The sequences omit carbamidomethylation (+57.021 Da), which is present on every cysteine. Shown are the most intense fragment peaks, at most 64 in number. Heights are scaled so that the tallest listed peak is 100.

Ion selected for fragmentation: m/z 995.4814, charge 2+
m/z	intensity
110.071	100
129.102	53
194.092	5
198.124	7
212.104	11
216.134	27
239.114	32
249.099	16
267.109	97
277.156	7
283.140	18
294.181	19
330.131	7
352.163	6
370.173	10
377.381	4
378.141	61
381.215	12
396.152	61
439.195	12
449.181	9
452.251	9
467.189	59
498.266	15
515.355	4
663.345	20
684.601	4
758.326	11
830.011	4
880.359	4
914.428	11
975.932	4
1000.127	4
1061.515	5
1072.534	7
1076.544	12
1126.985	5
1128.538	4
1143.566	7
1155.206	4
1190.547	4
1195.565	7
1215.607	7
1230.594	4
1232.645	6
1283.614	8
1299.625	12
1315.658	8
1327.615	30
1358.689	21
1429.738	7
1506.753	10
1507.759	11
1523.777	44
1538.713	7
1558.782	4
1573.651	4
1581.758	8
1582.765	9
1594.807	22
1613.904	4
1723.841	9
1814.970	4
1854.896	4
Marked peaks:
* 110.071 = imm. H
* 198.124 = internal SK-H2O
* 212.104 = internal NP
* 216.134 = internal SK
* 239.114 = a2
* 249.099 = b2-H2O
* 267.109 = b2
* 277.156 = y2-NH3
* 283.140 = internal PNA
* 294.181 = y2
* 330.131 = internal EEA
* 370.173 = internal PNAS
* 378.141 = b3-H2O
* 381.215 = y3
* 396.152 = b3
* 439.195 = a4
* 449.181 = b4-H2O
* 452.251 = y4
* 467.189 = b4
* 498.266 = internal PNASK
* 663.345 = y6
* 758.326 = b7
* 914.428 = b8
* 1076.544 = y10
* 1195.565 = b11-H2O
* 1215.607 = y11-NH3
* 1232.645 = y11
* 1299.625 = a12
* 1327.615 = b12
* 1506.753 = y14-NH3
* 1507.759 = y14-NH3 isotope
* 1523.777 = y14
* 1538.713 = b14
* 1594.807 = y15
* 1723.841 = y16
Match: HEEAPGHRPTTNPNASKF 99%
Calculated mass: 1988.9453 Da; Bond coverage: 9 of 17; Protein match: Cysteine and glycine-rich protein 1 (CSRP1, P21291); Location: 92-109

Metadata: The sample was sourced from Homo sapiens. Sample details: clinical group: histologically normal; time: adult; material: rectum; extract: basic reversed-phase peptide fractionation; method: basic reversed-phase fractionation, LTQ Orbitrap Elite; fraction: 16. Fragmented using HCD.